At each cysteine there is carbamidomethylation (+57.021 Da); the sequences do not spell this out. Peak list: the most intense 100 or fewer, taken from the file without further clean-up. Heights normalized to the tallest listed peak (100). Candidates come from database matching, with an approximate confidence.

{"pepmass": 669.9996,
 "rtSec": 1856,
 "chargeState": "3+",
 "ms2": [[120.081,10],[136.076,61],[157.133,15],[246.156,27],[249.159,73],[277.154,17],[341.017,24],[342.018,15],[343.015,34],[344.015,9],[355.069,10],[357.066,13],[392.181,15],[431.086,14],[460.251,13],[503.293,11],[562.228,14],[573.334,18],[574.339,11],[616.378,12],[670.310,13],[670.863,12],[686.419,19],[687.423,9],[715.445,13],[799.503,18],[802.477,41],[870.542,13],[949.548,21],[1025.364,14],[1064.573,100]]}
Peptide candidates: {"NM(ox)ATGASTCDLAIILVDAR": "highly likely, 90%"}
Modifications: oxidation on M2 | Elemental formula: C82H142N24O30S2 | Theoretical neutral mass: 2006.9765 Da | Precursor error: +0.2 ppm | Explained intensity: 23% | Bonds covered: 8 of 18 | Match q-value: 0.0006 | Precursor neutral mass: 2006.977 Da | Residues whose order the peaks leave open: N1-A6, S7-D10, V16-D17, A18-R19
Fragment annotation: y2 246.156; y4 460.251; b6 562.228; y5 573.334; y5 13C 574.339; y6 686.419; y6 13C 687.423; y7 799.503; y8 870.542; b10 1025.364
Looks chimeric with: YIDFSVIQSLR/2 at m/z 670.86, with b2 277.154; b3 392.181; y4 503.293; y5 616.378; y6 715.445; y7 802.477; y8 949.548; y9 1064.573

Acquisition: Metaproteomic analysis of biological traces recovered from historical garments to identify proteins from humans, microbes and other organisms. Thirteen textile samples were analysed. Enzymatic digestion was performed using trypsin. The peptides were measured on Orbitrap Astral.